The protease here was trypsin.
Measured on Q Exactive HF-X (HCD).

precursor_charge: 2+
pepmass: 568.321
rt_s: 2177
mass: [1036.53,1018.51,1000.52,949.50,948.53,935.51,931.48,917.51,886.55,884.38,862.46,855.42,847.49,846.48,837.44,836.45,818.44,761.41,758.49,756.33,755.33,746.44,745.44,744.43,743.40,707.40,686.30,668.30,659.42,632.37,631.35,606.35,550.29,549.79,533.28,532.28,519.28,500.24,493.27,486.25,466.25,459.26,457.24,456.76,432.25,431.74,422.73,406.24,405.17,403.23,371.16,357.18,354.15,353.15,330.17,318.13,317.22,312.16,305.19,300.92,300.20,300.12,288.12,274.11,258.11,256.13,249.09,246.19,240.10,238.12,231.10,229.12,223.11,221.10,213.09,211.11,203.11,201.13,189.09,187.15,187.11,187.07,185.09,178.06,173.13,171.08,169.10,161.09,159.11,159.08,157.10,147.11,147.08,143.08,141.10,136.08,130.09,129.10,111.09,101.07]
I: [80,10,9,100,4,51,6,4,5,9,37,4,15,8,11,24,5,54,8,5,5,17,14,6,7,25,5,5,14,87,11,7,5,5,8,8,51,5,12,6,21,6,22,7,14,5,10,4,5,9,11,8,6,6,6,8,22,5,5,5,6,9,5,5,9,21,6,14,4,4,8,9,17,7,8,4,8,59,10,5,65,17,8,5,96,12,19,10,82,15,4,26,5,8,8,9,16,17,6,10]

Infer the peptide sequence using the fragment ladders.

In neutral form, the 2+ precursor at m/z 568.321 has a mass of 1134.627 Da.

y series read C-terminus first; origin at water plus a proton (19.018):
y1 147.11: +128.09 = K
y3 305.19: +158.08 = possibly A + S, or G + T
y4 406.24: +101.05 = T
y5 493.27: +87.03 = S
y6 606.35: +113.08 = L/I
y7 707.40: +101.05 = T
y8 836.45: +129.05 = E
y9 935.51: +99.06 = V
Subtract the last y ion from the whole peptide (MH+): 200.12 = possibly L/I + S, or T + V

Start at 1.007 (a proton) and follow the b series from the N-terminus:
b2 201.13: +200.12 = possibly L/I + S, or T + V
b3 300.20: +99.07 = V

Reading, N- to C-terminus: <gap 200.12>VETLST<gap 158.08>K (unresolved stretches are given as masses). Any L could be I.

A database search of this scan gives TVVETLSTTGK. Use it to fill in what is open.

200.12 = TV (calculated 200.116)
158.08 = TG (calculated 158.069)
Whole peptide: calculated 1134.613 Da, measured 1134.627.

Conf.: 0.99
Fragment ions:
129.10,y1-H2O
130.09,y1-NH3
147.11,y1
173.13,a2
187.11,y2-NH3
201.13,b2
300.20,b3
305.19,y3
312.16,int VET-H2O
330.17,int VET
406.24,y4
459.26,y9-H2O^2
493.27,y5
606.35,y6
707.40,y7
818.44,y8-H2O
836.45,y8
917.51,y9-H2O
935.51,y9
Looks chimeric with: VSSTELSDAVK (2+), giving y2 246.19, y3 317.22, y4 432.25, y5 519.28, y6 632.37, y7 761.41, y8 862.46, y9 949.50, y10 1036.53